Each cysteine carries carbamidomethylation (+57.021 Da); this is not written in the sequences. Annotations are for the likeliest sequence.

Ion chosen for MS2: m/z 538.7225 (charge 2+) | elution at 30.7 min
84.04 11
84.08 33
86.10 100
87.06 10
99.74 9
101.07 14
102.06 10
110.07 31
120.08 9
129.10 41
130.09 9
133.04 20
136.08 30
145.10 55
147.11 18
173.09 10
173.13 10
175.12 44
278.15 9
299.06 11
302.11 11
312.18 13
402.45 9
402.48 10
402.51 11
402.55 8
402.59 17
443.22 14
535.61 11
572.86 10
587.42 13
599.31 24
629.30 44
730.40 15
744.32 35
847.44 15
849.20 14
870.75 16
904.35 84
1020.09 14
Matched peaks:
- 175.12: y1
- 312.18: y2
- 443.22: y3
- 629.30: y4
- 744.32: y5
- 904.35: y6
- 173.09: b2
- 145.10: a2
- 110.07: H immonium
- 133.04: C(cam) immonium
Putative peptide: TACDWMHR [0.99]
Formula: C44H65N15O13S2
Theoretical neutral mass: 1075.4328 Da
Explained intensity: 40%
Bonds covered: 6 of 7
Observed mass: 1075.430 Da
Order not shown by the fragments: T1-A2

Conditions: The specimen is from Schistosoma mansoni. Experimental condition: material: esophageal fragment of adult worm; time: adult, 45 days after mouse infection. Enzyme used for proteolysis: trypsin. Mass spectrometer: Q Exactive HF.